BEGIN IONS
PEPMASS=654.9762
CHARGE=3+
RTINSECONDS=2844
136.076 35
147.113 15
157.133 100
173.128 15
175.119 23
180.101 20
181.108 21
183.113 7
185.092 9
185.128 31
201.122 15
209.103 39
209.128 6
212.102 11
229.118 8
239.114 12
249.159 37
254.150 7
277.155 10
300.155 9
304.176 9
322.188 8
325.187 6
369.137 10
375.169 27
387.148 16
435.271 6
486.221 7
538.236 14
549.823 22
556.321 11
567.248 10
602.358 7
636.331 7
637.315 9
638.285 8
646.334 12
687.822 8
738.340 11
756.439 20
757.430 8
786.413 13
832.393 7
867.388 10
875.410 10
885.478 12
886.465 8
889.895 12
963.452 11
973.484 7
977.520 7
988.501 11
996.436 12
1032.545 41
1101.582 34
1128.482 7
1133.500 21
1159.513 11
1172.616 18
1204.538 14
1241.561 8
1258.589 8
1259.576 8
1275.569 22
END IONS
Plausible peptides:
* ALDSTTVAAHESEIYC[+125.0477]K, 0.99
Calculated mass: 1961.9041 Da; Precursor error: +1.4 ppm; Cleavages seen: 12 of 16; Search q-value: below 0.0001; Species: Rattus norvegicus; Stretches of unproven order: A1-L2, S4-T5, S12-I14
Annotation:
imm(Y): 136.08
y1: 147.11
a2: 157.13
b2: 185.13
b3: 300.16
y2: 375.17
y3: 538.24
y8²⁺: 567.25
y10²⁺: 638.29
y11²⁺: 687.82
y12²⁺: 738.34
y14²⁺: 832.39
y6: 867.39
y15²⁺: 889.90
y7: 996.44
y8: 1133.50
y9: 1204.54
y10: 1275.57

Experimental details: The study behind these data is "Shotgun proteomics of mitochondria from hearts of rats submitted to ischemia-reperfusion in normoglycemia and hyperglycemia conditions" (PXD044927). Sample organism: Rattus norvegicus. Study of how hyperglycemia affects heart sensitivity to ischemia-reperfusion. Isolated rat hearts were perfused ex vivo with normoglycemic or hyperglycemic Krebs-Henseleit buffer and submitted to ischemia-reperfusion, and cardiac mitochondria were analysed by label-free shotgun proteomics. Conditions of this sample: material: cardiac mitochondria; treatment: ex vivo ischemia-reperfusion; medium: hyperglycemic Krebs-Henseleit buffer. The proteins underwent trypsin digestion. The mass spectrometer used for acquisition was Q Exactive HF.